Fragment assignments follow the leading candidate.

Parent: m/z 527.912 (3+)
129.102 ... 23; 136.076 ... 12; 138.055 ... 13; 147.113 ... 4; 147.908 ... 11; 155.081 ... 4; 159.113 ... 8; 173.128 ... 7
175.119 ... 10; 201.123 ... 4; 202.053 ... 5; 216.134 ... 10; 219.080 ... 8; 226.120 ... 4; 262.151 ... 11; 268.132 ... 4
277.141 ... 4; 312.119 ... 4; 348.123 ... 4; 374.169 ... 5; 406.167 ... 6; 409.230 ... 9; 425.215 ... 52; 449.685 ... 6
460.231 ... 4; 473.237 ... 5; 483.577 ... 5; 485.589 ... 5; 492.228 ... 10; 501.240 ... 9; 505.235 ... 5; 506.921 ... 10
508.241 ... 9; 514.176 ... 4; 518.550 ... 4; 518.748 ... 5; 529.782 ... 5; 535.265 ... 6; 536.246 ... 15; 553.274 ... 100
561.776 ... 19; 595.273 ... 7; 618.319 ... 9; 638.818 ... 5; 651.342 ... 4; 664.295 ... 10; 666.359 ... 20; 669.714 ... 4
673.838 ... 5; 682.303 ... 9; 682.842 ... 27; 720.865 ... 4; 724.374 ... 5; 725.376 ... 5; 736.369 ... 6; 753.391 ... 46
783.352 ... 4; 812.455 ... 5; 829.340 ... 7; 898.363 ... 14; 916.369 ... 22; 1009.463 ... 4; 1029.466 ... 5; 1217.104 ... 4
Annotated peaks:
175.119	y1 +R
262.151	y2 +S
425.215	y3 +Y
553.274	y4 +Q
277.141	y4^2+
666.359	y5 +L
753.391	y6 +S
216.134	b2 +SK
508.241	b4 +EY
595.273	b5 +S
682.303	b6 +S
829.340	b7 +M(ox)
916.369	b8 +S
1029.466	b9 +L
535.265	y4-18
536.246	y4-17
268.132	y4-18^2+
736.369	y6-17
664.295	b6-18
406.167	b7-18^2+
898.363	b8-18
449.685	b8-18^2+
173.128	SL-28 internal
201.123	SL internal
136.076	imm(Y)
Proposed peptides:
* SKEYSSM(ox)SLQYSR (very strong)
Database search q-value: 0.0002
Protein: Radical SAM domain protein (cbdbA1210, A0A916KMX2)

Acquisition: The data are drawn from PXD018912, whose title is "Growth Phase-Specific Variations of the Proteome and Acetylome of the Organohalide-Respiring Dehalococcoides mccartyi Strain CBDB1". The sample material stems from Dehalococcoides mccartyi CBDB1. The sample: strain: CBDB1; material: cells; medium: carbonate-buffered synthetic medium with acetate, hydrogen and 1,2,3-trichlorobenzene. Protease used: trypsin.